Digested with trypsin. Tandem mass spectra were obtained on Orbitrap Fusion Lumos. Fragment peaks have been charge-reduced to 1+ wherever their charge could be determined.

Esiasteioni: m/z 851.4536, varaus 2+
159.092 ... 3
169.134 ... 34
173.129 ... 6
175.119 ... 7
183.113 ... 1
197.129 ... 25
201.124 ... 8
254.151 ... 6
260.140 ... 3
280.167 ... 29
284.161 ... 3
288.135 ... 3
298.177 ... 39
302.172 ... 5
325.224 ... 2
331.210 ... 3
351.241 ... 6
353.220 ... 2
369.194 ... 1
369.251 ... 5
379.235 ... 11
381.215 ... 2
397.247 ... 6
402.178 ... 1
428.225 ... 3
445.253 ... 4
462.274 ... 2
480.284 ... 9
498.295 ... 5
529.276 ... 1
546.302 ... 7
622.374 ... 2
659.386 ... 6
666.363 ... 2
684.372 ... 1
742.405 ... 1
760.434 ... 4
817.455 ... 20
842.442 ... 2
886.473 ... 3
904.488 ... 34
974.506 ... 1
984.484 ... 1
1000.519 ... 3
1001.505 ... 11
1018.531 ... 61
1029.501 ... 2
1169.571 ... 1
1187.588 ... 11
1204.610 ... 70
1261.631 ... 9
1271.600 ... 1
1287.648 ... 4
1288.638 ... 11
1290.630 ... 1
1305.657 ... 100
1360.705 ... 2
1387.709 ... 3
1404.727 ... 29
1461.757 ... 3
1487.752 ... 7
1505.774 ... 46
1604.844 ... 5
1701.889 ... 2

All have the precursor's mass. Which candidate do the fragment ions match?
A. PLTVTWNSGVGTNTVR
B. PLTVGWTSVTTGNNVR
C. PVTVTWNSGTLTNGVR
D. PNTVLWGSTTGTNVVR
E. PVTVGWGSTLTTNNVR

Answer: C
Matched b and y ion counts: 2 for A, 3 for B, 19 for C, 2 for D and 9 for E.

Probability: 99%
Ion assignments: y1 +R 175.12 | y3 +GV 331.21 | y4 +N 445.25 | y5 +T 546.30 | y6 +L 659.39 | y7 +T 760.43 | y8 +G 817.46 | y9 +S 904.49 | y10 +N 1018.53 | y11 +W 1204.61 | y12 +T 1305.66 | y13 +V 1404.73 | y14 +T 1505.77 | y15 +V 1604.84 | b2 +PV 197.13 | b3 +T 298.18 | b4 +V 397.25 | b5 +T 498.30 | b6 +W 684.37 | y4-NH3 428.23 | y5-NH3 529.28 | y9-H2O 886.47 | y10-H2O 1000.52 | y10-NH3 1001.51 | y11-NH3 1187.59 | y12-H2O 1287.65 | y12-NH3 1288.64 | y13-NH3 1387.71 | y14-H2O 1487.75 | b3-H2O 280.17 | b4-H2O 379.24 | b5-H2O 480.28 | b6-H2O 666.36 | a2 169.13 | a4 369.25 | precursor-H2O++ 842.44 | precursor 1701.89 | int. VT-CO 173.13 | int. VT-H2O 183.11 | int. VT 201.12 | int. TW-CO 260.14 | int. TVT-H2O 284.16 | int. TW 288.14 | int. TVT 302.17 | int. TWN 402.18 | W immonium 159.09